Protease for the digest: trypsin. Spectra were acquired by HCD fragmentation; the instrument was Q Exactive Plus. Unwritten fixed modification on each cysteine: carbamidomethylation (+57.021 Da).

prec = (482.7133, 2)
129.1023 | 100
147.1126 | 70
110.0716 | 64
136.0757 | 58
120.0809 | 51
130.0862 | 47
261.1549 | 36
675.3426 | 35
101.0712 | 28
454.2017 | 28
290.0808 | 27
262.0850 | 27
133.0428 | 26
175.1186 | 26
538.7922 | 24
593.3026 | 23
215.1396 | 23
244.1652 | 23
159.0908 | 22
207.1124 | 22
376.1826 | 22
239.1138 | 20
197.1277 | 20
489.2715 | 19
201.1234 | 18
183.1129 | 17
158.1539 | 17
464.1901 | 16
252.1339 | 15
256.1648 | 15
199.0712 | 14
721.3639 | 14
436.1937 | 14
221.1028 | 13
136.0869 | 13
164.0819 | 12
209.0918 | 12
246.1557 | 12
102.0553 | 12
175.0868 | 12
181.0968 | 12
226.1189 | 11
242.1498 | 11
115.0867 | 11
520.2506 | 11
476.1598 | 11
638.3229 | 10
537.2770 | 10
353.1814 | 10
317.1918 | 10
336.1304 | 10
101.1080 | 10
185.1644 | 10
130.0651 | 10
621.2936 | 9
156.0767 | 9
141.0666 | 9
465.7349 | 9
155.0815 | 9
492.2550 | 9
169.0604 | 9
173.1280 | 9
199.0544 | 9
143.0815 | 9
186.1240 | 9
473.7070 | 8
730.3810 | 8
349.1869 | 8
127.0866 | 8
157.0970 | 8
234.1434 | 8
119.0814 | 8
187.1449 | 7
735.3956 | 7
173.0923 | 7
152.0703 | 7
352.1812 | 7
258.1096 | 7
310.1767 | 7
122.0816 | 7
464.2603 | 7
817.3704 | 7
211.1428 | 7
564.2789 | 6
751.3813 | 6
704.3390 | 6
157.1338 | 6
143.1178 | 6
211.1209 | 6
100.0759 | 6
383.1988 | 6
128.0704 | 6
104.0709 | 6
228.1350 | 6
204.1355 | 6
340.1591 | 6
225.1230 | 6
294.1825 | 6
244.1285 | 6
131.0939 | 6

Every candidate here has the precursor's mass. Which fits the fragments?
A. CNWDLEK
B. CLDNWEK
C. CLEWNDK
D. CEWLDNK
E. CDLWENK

The answer is D, CEWLDNK. b and y ions that find a matching peak: 1 for A, 1 for B, 2 for C, 7 for D and 2 for E.

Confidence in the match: 0.99
Peak identities: imm(K) at 101.1080, imm(E) at 102.0553, y1-18 at 129.1023, y1-17 at 130.0862, a1 at 133.0428, y1 at 147.1126, imm(W) at 159.0908, y2-17 at 244.1285, y2 at 261.1549, a2 at 262.0850, b2 at 290.0808, y3 at 376.1826, prec-18^2 at 473.7070, b3 at 476.1598, y4 at 489.2715, y5 at 675.3426